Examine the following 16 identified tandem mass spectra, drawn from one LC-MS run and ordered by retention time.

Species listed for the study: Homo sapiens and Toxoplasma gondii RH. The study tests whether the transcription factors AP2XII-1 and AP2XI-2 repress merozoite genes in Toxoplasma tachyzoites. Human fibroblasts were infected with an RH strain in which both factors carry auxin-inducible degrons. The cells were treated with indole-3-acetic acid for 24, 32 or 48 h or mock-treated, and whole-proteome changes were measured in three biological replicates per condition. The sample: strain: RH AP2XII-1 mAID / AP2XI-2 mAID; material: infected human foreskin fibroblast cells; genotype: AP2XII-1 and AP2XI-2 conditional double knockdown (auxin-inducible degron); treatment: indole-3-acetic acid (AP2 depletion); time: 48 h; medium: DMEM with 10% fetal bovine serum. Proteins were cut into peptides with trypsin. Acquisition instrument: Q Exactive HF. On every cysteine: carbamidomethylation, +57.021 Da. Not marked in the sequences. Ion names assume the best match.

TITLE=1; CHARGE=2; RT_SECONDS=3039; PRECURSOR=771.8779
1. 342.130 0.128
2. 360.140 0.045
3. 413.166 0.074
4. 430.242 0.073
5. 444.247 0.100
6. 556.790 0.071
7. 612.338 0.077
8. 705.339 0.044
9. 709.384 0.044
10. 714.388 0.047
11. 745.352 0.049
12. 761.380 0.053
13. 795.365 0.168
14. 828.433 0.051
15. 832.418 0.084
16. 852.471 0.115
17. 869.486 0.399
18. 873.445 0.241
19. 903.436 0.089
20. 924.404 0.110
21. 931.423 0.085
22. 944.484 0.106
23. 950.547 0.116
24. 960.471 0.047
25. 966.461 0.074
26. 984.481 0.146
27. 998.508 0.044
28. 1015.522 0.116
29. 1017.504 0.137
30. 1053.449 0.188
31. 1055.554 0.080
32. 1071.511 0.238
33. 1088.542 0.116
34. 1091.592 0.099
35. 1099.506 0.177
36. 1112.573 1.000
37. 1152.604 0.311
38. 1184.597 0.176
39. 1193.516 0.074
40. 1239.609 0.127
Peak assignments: 430.242 is y4, 869.486 is y8, 1055.554 is y10, 1152.604 is y11
Possible identities:
- DTSSPGEPQTLPTGR - fairly confident

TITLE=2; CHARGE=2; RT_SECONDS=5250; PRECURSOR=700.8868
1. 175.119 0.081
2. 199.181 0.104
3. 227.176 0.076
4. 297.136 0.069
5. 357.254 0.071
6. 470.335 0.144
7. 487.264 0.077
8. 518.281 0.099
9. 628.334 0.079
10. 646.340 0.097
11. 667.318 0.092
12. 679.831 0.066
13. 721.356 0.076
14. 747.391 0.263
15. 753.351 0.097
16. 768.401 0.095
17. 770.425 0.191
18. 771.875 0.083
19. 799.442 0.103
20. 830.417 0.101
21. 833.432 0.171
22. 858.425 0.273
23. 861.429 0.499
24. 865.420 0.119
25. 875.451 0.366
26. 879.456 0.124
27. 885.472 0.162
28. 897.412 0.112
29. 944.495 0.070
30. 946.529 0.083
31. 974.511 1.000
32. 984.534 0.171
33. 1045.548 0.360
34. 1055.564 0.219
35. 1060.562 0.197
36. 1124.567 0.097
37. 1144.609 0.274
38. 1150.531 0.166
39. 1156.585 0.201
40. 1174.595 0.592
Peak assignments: 518.281 is y4, 646.340 is y5, 747.391 is y6, 875.451 is y7, 974.511 is y8, 1045.548 is y9, 1174.595 is y10, 227.176 is b2, 628.334 is y5-18, 858.425 is y7-17, 1156.585 is y10-18, 199.181 is a2
Possible identities:
- LLEAVQTQLEEK - confident

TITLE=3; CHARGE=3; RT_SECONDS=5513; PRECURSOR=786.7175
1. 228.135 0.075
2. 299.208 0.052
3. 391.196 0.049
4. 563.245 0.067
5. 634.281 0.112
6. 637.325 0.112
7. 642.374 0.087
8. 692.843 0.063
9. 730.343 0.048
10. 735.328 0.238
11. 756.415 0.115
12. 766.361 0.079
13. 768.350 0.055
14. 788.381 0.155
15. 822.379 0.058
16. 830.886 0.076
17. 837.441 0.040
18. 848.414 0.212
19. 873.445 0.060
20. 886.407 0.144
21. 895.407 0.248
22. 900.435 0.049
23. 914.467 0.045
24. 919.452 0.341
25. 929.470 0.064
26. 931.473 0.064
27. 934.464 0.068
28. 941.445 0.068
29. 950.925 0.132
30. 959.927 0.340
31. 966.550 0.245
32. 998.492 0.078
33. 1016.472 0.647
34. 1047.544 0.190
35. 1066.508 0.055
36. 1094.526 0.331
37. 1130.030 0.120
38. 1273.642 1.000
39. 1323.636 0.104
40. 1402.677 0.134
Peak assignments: 391.196 is y3, 563.245 is y5, 634.281 is y6, 735.328 is y7, 848.414 is y8, 919.452 is y9, 1047.544 is y10, 1273.642 is y12, 637.325 is y12^2, 1402.677 is y13, 766.361 is y14^2, 830.886 is y15^2, 895.407 is y16^2, 959.927 is y17^2, 1016.472 is y18^2, 1094.526 is y20^2, 1130.030 is y21^2, 228.135 is b3, 692.843 is y13-18^2, 822.379 is y15-17^2, 886.407 is y16-18^2, 950.925 is y17-18^2
Possible identities:
- VAGVLEEEEEPEKALTAGDESR - confident

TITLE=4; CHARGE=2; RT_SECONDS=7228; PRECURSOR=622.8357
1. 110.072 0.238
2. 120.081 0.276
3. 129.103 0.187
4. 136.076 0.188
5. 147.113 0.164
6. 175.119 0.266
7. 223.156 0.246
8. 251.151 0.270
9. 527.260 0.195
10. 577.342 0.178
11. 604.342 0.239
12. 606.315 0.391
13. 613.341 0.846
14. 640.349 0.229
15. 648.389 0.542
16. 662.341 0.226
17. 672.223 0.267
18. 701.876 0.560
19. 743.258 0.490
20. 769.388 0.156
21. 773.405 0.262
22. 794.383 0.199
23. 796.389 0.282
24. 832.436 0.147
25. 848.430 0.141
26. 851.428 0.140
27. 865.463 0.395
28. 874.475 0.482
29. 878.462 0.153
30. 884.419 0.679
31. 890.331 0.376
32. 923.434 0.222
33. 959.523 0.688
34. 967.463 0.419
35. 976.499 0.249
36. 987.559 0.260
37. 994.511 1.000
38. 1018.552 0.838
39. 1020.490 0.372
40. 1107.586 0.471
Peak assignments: 147.113 is y1, 865.463 is y7, 994.511 is y8, 1107.586 is y9, 251.151 is b2, 527.260 is b4, 640.349 is b5, 769.388 is b6, 884.419 is b7, 129.103 is y1-18, 848.430 is y7-17, 976.499 is y8-18, 967.463 is b8-18, 223.156 is a2, 110.072 is immonium H, 120.081 is immonium F
Possible identities:
- HLEFLEDTLK - fairly confident

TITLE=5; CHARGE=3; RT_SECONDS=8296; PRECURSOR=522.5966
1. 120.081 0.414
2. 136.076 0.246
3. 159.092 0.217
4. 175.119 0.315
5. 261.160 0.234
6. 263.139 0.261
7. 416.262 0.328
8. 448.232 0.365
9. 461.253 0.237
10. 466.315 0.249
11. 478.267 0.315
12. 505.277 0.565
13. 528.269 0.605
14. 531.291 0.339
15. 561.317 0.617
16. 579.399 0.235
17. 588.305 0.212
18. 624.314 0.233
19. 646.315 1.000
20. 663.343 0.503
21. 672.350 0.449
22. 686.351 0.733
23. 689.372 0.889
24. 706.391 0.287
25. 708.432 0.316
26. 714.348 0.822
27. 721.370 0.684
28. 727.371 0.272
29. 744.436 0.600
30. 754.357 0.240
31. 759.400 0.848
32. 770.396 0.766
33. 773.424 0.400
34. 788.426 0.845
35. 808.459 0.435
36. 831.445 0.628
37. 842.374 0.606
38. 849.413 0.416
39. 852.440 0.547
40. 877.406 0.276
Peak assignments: 175.119 is y1, 448.232 is y3, 561.317 is y4, 689.372 is y5, 852.440 is y6, 528.269 is b4, 714.348 is b5, 877.406 is b6, 672.350 is y5-17, 686.351 is a5, 849.413 is a6, 136.076 is immonium Y, 159.092 is immonium W
Possible identities:
- RHYAWYQIWSR - confident

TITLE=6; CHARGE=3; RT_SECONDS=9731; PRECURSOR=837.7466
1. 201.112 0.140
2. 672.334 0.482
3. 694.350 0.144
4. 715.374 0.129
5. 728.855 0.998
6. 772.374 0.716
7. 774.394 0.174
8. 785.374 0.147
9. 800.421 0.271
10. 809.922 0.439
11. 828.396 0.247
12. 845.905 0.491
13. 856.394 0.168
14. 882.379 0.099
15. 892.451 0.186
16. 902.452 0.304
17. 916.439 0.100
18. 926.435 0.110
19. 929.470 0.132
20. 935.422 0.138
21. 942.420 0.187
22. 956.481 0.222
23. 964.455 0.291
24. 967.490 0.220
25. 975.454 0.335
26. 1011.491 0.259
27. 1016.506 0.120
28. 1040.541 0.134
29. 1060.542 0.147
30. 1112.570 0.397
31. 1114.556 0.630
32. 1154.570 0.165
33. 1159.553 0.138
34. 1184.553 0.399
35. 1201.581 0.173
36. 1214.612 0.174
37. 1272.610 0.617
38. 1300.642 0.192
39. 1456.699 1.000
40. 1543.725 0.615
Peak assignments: 672.334 is y6, 800.421 is y7, 929.470 is y8, 1114.556 is y10, 1272.610 is y12, 1456.699 is y14, 728.855 is y14^2, 1543.725 is y15, 772.374 is y15^2, 845.905 is y16^2, 902.452 is y17^2, 1011.491 is y19^2
Possible identities:
- FSASPAFLFSPSSAGQEKPEEAAR - fairly confident

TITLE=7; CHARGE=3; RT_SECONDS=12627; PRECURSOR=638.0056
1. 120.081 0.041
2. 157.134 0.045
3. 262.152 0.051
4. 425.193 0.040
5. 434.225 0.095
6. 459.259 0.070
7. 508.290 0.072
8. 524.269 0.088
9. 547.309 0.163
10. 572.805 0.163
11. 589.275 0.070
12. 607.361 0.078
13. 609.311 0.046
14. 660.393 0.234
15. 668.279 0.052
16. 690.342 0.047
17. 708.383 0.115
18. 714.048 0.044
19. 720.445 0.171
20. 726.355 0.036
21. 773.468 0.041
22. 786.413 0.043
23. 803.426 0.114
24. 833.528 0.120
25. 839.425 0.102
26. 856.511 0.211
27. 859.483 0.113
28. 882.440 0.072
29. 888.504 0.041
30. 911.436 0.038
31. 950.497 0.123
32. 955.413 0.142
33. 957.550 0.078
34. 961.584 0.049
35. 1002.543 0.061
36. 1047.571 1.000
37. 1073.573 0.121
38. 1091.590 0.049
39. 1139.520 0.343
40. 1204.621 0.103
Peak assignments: 434.225 is y4, 547.309 is y5, 660.393 is y6, 773.468 is y7, 888.504 is y8, 1002.543 is y9, 1073.573 is y10, 1204.621 is y11, 609.311 is b5, 708.383 is b6, 839.425 is b7, 1139.520 is b10, 157.134 is a2, 425.193 is internal-WTH
Possible identities:
- AIWTHVMANDLLLSEAK - confident

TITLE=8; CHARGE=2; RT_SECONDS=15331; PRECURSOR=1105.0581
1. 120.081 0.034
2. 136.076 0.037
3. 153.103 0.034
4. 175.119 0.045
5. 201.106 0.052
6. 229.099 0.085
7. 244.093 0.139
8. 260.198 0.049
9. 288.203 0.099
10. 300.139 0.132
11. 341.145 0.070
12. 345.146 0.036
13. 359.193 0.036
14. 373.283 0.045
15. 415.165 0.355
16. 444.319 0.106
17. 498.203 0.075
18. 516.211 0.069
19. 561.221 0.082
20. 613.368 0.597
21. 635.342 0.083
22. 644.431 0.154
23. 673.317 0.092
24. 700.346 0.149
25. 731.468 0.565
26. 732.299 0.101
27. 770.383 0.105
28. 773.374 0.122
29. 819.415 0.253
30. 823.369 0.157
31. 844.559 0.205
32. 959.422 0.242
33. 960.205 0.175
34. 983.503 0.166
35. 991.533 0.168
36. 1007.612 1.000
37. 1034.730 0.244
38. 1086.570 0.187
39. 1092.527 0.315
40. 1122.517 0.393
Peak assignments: 260.198 is y2, 373.283 is y3, 444.319 is y4, 644.431 is y6, 731.468 is y7, 844.559 is y8, 1007.612 is y9, 983.503 is y18^2, 244.093 is b2, 341.145 is b3, 300.139 is internal-PMA, 359.193 is internal-SSLA, 415.165 is internal-PMAD, 516.211 is internal-PMADT, 136.076 is immonium Y
Possible identities:
- DQPMADTSEQVYISSLALLK - fairly confident

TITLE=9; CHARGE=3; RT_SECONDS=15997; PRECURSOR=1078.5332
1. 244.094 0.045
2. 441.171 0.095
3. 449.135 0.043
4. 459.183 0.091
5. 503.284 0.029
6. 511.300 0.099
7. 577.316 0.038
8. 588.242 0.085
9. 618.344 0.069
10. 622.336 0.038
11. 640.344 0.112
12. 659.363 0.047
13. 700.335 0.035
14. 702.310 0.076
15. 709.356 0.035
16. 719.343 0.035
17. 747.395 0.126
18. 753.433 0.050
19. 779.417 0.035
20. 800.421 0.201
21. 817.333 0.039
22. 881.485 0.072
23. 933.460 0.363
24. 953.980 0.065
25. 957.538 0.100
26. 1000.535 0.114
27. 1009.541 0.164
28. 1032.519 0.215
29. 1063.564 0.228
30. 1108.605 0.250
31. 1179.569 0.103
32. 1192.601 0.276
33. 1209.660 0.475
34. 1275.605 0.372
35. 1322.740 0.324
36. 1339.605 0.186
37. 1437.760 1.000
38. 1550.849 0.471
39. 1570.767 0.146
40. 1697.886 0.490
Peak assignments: 618.344 is y6, 747.395 is y7, 933.460 is y8, 1032.519 is y9, 1179.569 is y10, 1339.605 is y11, 577.316 is b5, 957.538 is b9, 1275.605 is y11-64
Possible identities:
- GKPFFPGLISYM(ox)TSGPVVCM(ox)VWEGTDVVK - fairly confident
Another precursor seems to contribute: NENTFLDLTVQQIEHLNK, 2+, precursor 1078.55. Ions: 244.094 is b2, 459.183 is b4, 511.300 is y4, 640.344 is y5, 881.485 is y7, 1009.541 is y8, 1108.605 is y9, 1209.660 is y10, 1322.740 is y11, 1437.760 is y12, 1550.849 is y13

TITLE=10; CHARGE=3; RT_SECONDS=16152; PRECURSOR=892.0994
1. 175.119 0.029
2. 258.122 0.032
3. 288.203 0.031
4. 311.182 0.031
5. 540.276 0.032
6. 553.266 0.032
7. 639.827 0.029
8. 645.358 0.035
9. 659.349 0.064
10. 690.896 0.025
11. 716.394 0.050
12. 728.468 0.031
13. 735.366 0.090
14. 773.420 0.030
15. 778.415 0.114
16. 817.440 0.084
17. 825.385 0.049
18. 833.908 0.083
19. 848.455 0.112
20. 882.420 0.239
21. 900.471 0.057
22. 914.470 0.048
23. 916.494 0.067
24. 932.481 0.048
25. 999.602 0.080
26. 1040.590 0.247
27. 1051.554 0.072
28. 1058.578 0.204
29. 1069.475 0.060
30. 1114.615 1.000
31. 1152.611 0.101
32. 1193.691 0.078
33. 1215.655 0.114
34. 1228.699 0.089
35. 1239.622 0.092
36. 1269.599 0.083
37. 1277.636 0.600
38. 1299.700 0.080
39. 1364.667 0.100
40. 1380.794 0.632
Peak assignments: 175.119 is y1, 645.358 is y5, 716.394 is y6, 817.440 is y7, 1114.615 is y10
Possible identities:
- QTEVFFECLDQYPTVTAIEEVR - fairly confident

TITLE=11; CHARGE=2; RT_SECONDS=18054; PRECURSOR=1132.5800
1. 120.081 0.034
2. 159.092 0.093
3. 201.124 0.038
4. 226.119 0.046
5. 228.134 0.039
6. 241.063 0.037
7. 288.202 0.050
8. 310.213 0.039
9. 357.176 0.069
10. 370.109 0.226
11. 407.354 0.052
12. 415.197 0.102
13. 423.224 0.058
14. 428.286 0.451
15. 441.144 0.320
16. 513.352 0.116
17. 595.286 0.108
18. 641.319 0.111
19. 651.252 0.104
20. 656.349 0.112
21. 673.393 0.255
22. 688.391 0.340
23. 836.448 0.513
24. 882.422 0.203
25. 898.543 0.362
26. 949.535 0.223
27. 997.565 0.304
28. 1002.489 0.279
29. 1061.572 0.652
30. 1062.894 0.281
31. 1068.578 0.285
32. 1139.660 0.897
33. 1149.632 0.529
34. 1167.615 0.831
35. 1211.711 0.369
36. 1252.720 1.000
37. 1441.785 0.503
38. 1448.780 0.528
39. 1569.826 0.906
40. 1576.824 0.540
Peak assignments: 428.286 is y4, 673.393 is y7, 836.448 is y8, 949.535 is y9, 1149.632 is y11, 1448.780 is y14, 415.197 is b3, 201.124 is a2, 159.092 is immonium W
Possible identities:
- DLWTDNADALSLLYSGTPALK - fairly confident

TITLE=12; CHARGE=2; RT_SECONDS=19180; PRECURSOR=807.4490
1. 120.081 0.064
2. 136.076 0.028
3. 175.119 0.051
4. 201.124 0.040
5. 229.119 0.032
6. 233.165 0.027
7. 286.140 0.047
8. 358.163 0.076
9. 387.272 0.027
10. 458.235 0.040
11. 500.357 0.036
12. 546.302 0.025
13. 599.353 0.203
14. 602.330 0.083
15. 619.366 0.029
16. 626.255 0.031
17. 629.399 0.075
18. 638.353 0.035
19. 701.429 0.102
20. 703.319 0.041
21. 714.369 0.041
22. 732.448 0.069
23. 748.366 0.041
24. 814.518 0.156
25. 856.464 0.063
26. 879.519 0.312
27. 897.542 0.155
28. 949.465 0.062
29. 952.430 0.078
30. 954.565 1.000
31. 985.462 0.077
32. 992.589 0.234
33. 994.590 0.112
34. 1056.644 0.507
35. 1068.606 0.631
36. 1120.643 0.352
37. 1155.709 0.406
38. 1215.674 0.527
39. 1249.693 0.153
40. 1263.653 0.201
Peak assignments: 175.119 is y1, 387.272 is y3, 500.357 is y4, 629.399 is y5, 954.565 is y8, 1068.606 is y9, 1215.674 is y10, 286.140 is b3, 120.081 is immonium F
Possible identities:
- EGVLFNPLDELLVR - confident
Another precursor seems to contribute: EVEVVEIIQATIIR, 2+, precursor 806.47. Ions: 229.119 is b2, 358.163 is b3, 701.429 is y6, 814.518 is y7, 1056.644 is y9, 1155.709 is y10

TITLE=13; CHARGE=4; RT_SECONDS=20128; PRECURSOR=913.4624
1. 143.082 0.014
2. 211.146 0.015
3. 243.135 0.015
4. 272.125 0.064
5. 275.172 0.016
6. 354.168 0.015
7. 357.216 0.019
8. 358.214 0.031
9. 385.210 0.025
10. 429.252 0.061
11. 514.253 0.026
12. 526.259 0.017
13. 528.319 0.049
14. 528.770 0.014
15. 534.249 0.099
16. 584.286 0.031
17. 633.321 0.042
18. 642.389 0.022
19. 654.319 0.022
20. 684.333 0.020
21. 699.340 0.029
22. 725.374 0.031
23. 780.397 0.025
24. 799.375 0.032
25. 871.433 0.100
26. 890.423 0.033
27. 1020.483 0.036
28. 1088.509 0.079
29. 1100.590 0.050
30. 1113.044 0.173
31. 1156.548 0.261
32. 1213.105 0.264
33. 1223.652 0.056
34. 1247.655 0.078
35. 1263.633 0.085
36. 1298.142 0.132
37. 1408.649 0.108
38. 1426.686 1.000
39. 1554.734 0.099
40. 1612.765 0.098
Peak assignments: 275.172 is y3, 534.249 is y6, 633.321 is y7, 871.433 is y9, 1426.686 is y14, 1113.044 is y22^2, 1156.548 is y23^2, 1213.105 is y24^2, 1298.142 is y26^2, 143.082 is b2, 272.125 is b3, 385.210 is b4, 514.253 is b5, 699.340 is b7, 357.216 is a4, 211.146 is internal-PL, 243.135 is internal-EI, 358.214 is internal-PLF, 429.252 is internal-PLFA, 528.319 is internal-PLFAV
Possible identities:
- AAEIEANPLFAVLSGLQDEAGKPELSETHVSGDAGK - fairly confident

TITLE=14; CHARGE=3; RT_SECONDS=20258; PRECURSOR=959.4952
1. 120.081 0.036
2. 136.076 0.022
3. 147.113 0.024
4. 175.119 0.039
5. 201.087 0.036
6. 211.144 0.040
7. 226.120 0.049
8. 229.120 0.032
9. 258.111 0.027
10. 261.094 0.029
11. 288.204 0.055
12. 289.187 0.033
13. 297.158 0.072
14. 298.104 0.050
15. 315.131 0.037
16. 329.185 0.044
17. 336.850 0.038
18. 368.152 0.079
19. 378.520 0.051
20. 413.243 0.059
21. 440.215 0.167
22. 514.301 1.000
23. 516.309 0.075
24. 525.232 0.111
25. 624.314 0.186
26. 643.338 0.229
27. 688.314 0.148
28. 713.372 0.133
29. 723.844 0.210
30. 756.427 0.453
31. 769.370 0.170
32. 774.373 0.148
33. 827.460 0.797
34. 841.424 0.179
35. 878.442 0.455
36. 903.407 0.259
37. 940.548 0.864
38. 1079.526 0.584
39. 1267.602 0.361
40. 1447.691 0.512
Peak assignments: 147.113 is y1, 289.187 is y3, 514.301 is y5, 643.338 is y6, 756.427 is y7, 827.460 is y8, 940.548 is y9, 315.131 is b3, 298.104 is b3-17, 525.232 is b6-17, 723.844 is b15-18^2, 201.087 is internal-EA, 226.120 is internal-PQ, 258.111 is internal-GEA, 297.158 is internal-PQA, 329.185 is internal-TGAV
Possible identities:
- QGEAVGVWAAHETGAVMELLALEPQAAK - fairly confident

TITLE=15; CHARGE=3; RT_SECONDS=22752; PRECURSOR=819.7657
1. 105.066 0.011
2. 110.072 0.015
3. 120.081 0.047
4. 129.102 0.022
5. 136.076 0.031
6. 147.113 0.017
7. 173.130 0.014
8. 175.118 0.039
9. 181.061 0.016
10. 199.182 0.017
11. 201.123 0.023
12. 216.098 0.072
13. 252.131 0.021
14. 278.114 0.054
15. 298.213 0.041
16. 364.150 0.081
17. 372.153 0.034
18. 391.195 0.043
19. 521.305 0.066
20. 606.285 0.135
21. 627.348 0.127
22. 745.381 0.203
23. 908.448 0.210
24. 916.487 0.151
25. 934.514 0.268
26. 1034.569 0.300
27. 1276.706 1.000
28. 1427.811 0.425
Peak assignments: 147.113 is y1, 627.348 is y5, 934.514 is y8, 1276.706 is y12, 216.098 is b2, 606.285 is b5, 129.102 is y1-18, 173.130 is internal-IS-28, 201.123 is internal-IS, 278.114 is internal-YN, 364.150 is internal-SEF, 110.072 is immonium H, 120.081 is immonium F, 136.076 is immonium Y
Possible identities:
- SQYNLISEFVGSVVGHIHTLEK - fairly confident

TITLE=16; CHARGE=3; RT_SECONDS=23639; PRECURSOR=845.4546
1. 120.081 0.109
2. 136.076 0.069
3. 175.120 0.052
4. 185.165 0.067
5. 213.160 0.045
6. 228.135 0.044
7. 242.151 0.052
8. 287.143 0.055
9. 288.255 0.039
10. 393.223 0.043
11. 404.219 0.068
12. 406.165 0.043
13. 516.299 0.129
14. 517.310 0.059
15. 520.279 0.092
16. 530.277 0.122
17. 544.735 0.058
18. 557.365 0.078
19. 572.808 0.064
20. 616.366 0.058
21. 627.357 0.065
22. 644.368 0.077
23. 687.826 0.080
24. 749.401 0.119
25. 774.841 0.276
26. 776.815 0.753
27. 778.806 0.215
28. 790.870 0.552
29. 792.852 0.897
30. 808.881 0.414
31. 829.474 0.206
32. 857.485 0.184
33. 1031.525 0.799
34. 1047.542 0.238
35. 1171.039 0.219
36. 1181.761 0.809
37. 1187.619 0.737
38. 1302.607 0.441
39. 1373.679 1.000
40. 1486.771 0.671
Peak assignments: 175.120 is y1, 393.223 is y3, 530.277 is y4, 829.474 is y7, 1031.525 is y9, 1187.619 is y11, 1373.679 is y13, 1486.771 is y14, 213.160 is b2, 185.165 is a2, 120.081 is immonium F, 136.076 is immonium Y
Possible identities:
- VIYANFVQLLADGVSDSVLHFAR - fairly confident